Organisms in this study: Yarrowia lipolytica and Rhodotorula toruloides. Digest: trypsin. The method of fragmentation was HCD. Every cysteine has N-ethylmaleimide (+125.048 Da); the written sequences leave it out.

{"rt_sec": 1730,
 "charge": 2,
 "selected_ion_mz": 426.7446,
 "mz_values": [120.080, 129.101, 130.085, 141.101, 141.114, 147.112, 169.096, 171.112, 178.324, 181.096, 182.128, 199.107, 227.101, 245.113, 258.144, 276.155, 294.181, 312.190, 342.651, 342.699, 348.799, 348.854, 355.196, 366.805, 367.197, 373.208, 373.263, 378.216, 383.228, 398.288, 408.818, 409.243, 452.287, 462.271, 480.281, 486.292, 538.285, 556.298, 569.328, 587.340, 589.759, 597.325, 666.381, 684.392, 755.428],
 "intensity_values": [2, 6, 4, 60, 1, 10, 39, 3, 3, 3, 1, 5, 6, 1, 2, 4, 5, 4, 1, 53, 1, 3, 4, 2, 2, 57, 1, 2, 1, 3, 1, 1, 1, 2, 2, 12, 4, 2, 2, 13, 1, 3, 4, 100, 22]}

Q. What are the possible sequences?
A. {"PAPTLPEK": 0.99}

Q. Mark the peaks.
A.
* 129.10 = y_1-H2O
* 130.09 = y_1-NH3
* 141.10 = a_2
* 147.11 = y_1
* 169.10 = b_2
* 171.11 = internal PT-CO
* 181.10 = internal PT-H2O
* 199.11 = internal PT
* 227.10 = internal PE
* 258.14 = y_2-H2O
* 276.16 = y_2
* 294.18 = internal PTL-H2O
* 312.19 = internal PTL
* 342.70 = y_6(2+)
* 355.20 = y_3-H2O
* 367.20 = b_4
* 373.21 = y_3
* 378.22 = y_7(2+)
* 383.23 = internal APTL
* 409.24 = internal PTLP
* 452.29 = a_5
* 462.27 = b_5-H2O
* 480.28 = b_5
* 486.29 = y_4
* 538.29 = internal PTLPE
* 569.33 = y_5-H2O
* 587.34 = y_5
* 666.38 = y_6-H2O
* 684.39 = y_6
* 755.43 = y_7

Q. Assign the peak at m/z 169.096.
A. At m/z 169.096 the ion is b_2, which denotes the first 2 residues (PA), charge 1+.

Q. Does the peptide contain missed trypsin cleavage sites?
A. Zero.

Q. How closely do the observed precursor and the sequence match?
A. Taking 426.7449 as the calculated m/z, the error equals -0.7 ppm.